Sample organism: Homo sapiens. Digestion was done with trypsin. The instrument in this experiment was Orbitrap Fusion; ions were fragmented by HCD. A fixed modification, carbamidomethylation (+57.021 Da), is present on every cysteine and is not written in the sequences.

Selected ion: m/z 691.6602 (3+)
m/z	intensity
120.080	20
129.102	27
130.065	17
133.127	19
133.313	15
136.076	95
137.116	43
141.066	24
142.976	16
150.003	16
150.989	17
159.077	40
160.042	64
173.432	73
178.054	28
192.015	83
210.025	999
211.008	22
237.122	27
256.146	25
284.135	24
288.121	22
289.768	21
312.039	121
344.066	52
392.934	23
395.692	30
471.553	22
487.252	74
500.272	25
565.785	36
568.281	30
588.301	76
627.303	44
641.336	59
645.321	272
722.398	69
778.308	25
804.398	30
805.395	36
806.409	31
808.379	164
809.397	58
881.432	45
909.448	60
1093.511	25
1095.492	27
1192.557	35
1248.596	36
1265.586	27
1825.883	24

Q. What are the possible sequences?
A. ASESSK[+8.0142]PWPDATYGTGSASR[+10.0083]
Reliability: 99%

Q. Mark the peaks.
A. y7 = 645.321, y8 = 808.379, immonium Y = 136.076, y6 = 588.301, y5 = 487.252, y9 = 909.448, b8 = 881.432, y7-18 = 627.303, b2 = 159.077, y12 = 1192.557, y15^2+ = 806.409, y8-18^2+ = 395.692, b12 = 1265.586, y11 = 1095.492, b10 = 1093.511, b2-18 = 141.066, b3 = 288.121

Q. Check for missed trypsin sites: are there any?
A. The peptide contains none.

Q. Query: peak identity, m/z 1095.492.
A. m/z 1095.492 = y11; the last 11 residues (DATYGTGSASR), charge 1+.

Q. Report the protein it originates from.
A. Thyroid hormone receptor-associated protein 3 (THRAP3, Q9Y2W1), residues 216 to 235.

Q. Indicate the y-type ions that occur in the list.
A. y5, y6, y7, y8, y9, y11, y12 and y15.